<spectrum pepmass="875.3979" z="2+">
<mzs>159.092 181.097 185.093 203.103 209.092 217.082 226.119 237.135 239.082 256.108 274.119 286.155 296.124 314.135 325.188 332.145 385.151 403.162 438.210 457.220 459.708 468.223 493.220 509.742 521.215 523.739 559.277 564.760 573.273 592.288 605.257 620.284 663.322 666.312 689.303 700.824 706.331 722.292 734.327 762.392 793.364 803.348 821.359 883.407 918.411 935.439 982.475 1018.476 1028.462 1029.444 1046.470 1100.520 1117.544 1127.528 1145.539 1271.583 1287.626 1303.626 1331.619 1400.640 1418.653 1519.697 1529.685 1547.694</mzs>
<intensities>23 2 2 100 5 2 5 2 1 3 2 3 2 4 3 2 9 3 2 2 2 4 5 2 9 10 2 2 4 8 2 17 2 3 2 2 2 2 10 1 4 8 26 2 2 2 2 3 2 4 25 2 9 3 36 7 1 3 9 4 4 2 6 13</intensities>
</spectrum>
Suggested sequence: YGYHVNSPQVWSEPS 0.99
Modifications: none; Elemental formula: C80H108N20O25; Theoretical neutral mass: 1748.7794 Da; Precursor mass error: +1.0 ppm; Backbone bonds with an ion: 10 of 14; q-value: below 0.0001; Source protein: Leukocyte immunoglobulin-like receptor, subfamily A (with TM domain), member 5 (Lilra5, D3Z7A9); Protein positions: 198-212; Species: Mus musculus; Precursor neutral mass: 1748.781 Da; Order taken from the database: Y1-H4, P14-S15
Interpreted peaks:
159.092 → immonium W
185.093 → y2-H2O
203.103 → y2
217.082 → internal-SE
226.119 → internal-PQ
237.135 → internal-HV
256.108 → internal-WS-H2O
274.119 → internal-WS
286.155 → internal-VW
314.135 → y3-H2O
325.188 → internal-PQV
332.145 → y3
385.151 → internal-WSE-H2O
403.162 → internal-WSE
438.210 → internal-HVNS
457.220 → internal-GYHV
459.708 → b8++
493.220 → a4
521.215 → b4
523.739 → b9++
564.760 → b10-NH3++
573.273 → b10++
592.288 → a5
605.257 → y5
620.284 → b5
666.312 → b11++
700.824 → b12-H2O++
706.331 → a6
734.327 → b6
793.364 → a7
803.348 → b7-H2O
821.359 → b7
918.411 → b8
1018.476 → a9
1028.462 → b9-H2O
1029.444 → b9-NH3
1046.470 → b9
1117.544 → a10
1127.528 → b10-H2O
1145.539 → b10
1303.626 → a11
1331.619 → b11
1400.640 → b12-H2O
1418.653 → b12
1519.697 → a13
1547.694 → b13

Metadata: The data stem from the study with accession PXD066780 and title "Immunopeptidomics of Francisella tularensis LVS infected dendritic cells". Data were acquired on peptides that had not been treated with a protease. Instrument: Q Exactive.